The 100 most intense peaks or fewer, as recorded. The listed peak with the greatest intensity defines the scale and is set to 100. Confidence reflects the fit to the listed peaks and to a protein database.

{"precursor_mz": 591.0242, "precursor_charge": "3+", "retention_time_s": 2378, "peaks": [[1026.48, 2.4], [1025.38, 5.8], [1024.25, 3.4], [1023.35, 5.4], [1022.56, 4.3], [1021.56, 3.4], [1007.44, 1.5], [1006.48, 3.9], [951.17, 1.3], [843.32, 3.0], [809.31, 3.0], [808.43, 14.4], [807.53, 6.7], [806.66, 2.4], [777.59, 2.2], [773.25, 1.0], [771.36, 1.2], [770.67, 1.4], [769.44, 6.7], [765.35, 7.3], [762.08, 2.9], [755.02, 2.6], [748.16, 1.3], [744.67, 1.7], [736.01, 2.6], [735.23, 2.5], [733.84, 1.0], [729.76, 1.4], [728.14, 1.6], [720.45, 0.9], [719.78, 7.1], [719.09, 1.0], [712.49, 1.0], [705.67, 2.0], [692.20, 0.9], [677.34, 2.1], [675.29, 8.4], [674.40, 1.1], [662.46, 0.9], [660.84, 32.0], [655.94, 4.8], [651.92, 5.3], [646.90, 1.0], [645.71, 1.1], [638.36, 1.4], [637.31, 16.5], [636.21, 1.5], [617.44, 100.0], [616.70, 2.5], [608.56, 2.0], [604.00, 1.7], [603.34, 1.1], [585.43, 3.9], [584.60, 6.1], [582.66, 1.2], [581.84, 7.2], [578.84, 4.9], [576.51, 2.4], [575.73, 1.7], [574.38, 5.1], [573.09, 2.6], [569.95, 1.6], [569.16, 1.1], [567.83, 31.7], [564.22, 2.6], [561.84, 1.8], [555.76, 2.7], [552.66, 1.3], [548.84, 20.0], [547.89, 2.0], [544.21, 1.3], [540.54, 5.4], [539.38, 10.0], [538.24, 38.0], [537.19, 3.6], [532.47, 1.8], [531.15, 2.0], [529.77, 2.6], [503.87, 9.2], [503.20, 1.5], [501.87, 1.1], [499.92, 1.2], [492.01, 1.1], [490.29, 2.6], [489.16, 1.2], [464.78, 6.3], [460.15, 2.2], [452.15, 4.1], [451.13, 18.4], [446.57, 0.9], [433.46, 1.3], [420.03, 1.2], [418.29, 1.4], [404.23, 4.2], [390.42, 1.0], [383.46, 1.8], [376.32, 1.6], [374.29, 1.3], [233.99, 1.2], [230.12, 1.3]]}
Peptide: K[TMTpro]LEPAYQVSK[TMTpro]
Confidence in the match: highly likely, 85%
Close rivals: [TMTpro]-KLEPAYQVSK[TMTpro] [less likely, 10%]
The site of the modification is ambiguous.
Mass error: -1.6 ppm; Observed mass: 1770.051 Da; Order taken from the database: K1-E3, P4-A5
Annotation, taking the likeliest candidate:
m/z 451.13: y1
m/z 452.15: y1+i
m/z 464.78: y5^2
m/z 503.87: b6^2
m/z 538.24: y2
m/z 539.38: y2+i
m/z 548.84: y7^2
m/z 567.83: b7^2
m/z 617.44: b8^2
m/z 637.31: y3
m/z 638.36: y3+i
m/z 660.84: b9^2
m/z 675.29: b3
m/z 765.35: y4
m/z 843.32: b5
m/z 1006.48: b6
m/z 1007.44: b6+i

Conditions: Species: Homo sapiens. Cleavage enzyme: trypsin. Fragmentation by CID; spectra measured on Orbitrap Fusion Lumos. Expect fragment mass errors of up to 0.5 m/z.